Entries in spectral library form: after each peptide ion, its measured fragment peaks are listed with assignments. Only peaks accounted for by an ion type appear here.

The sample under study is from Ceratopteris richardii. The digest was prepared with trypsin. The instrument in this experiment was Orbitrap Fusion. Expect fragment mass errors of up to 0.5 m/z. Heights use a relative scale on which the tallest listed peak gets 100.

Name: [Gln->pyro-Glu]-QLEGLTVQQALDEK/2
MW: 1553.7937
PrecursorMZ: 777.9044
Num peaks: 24
391.02 20 y3
411.03 28 b4
496.27 15 a5
504.17 16 y4
524.17 29 b5
575.25 18 y5
601.32 14 y11++
607.10 13 b6-H2O
625.13 22 b6
626.06 12 b6 iso1
665.85 34 y12++
703.10 27 y6
706.12 79 b7-H2O
768.87 100 precursor-H2O++
814.32 12 y7-NH3
831.19 68 y7
832.22 26 y7 iso1
930.36 20 y8
1031.24 79 y9
1032.26 65 y9 iso1
1051.32 28 b10
1052.24 18 b10 iso1
1164.19 32 b11
1165.33 20 b11 iso1
Match confidence: 0.99

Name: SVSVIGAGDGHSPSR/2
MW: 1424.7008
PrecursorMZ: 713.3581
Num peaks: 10
359.24 15 y3
373.06 14 b4
446.05 28 y4
669.51 59 y14++
794.33 14 y8-H2O
812.32 61 y8
940.28 100 y10
1053.54 32 y11
1164.55 25 b13
1239.57 17 y13
Match confidence: 0.99